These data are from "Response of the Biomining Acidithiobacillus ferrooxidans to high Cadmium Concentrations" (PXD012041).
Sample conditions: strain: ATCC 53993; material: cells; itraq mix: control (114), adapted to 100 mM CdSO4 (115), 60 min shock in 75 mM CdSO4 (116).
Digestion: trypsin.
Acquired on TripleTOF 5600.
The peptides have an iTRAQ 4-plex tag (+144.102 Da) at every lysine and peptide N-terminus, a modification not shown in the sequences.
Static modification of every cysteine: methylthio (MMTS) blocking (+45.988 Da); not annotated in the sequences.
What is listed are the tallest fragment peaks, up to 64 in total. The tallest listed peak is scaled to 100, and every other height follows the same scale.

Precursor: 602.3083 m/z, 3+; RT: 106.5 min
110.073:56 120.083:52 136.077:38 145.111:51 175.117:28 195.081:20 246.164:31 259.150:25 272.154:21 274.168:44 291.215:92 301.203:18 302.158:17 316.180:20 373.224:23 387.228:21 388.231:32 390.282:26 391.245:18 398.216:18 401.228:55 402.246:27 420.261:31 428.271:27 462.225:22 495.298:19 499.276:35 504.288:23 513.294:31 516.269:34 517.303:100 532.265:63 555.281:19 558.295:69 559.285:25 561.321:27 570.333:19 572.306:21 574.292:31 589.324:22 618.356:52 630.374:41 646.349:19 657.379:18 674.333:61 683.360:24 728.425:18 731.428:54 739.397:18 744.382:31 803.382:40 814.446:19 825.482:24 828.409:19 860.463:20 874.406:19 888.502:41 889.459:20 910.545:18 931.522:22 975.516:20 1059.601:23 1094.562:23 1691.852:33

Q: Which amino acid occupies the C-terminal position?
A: R, arginine.

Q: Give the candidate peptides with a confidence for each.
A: NAAMAAEAAETLGITAR [very strong]

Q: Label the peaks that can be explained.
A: 175.117 (y1), 259.150 (b1), 373.224 (a3), 401.228 (b3), 517.303 (y5), 532.265 (b4), 674.333 (b6), 731.428 (y7), 803.382 (b7), 860.463 (y8), 874.406 (b8), 931.522 (y9)